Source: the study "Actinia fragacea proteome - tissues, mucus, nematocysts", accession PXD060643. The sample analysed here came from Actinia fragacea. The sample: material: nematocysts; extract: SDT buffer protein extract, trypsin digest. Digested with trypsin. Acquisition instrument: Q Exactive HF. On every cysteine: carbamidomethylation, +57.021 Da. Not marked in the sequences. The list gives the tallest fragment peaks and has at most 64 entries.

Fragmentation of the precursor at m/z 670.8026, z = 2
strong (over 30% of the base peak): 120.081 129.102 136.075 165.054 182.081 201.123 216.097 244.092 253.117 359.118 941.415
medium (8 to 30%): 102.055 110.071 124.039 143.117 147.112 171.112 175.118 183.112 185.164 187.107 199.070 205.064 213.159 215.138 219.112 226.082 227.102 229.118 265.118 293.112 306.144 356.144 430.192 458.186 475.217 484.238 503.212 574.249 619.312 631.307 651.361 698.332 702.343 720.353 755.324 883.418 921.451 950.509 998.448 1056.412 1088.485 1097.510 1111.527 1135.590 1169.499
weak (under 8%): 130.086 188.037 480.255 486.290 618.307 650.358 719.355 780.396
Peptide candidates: {"NEDVKPEEFAY": "almost certain, 99%"}
Mods: none
Monoisotopic mass: 1339.5932 Da
Intensity explained: 53%
Backbone bonds with an ion: 7 of 10
Protein: Uncharacterized protein LOC116303819 (LOC116303819, A0A6P8IQU8)
Location: 179-189
Identified fragments: Imm-E 102.055 | Imm-F 120.081 | Imm-Y 136.075 | y1+ 182.081 | a2+ 216.097 | internal FA 219.112 | b2-H2O+ 226.082 | internal PE 227.102 | b2+ 244.092 | y2+ 253.117 | internal PEE 356.144 | b3+ 359.118 | a4+ 430.192 | b4+ 458.186 | internal KPEE 484.238 | internal PEEF 503.212 | internal PEEFA 574.249 | y6+ 755.324 | y7+ 883.418 | b8+ 941.415 | b9+ 1088.485 | y9+ 1097.510